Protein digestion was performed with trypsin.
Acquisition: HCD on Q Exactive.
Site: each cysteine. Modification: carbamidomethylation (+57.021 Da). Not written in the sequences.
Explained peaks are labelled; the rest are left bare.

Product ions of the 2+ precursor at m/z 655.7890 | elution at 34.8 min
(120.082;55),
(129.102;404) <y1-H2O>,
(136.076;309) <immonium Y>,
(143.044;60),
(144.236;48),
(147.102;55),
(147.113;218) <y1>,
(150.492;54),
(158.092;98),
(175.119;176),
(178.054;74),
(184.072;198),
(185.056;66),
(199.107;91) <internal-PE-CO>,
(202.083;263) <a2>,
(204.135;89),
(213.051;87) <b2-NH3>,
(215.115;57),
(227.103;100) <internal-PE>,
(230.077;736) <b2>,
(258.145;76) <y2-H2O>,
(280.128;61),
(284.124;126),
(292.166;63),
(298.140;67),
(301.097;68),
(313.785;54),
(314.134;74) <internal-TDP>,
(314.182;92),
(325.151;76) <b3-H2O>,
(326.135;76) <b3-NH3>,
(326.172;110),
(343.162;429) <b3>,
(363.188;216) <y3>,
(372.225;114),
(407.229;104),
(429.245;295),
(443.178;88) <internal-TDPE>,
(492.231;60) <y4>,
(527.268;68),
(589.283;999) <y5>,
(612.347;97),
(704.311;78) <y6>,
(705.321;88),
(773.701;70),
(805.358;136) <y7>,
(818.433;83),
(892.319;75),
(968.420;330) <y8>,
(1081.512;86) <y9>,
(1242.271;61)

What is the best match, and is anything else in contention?
1. NDIYTDPESEK (99%)

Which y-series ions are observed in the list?
y1, y3, y4, y5, y6, y7, y8 and y9.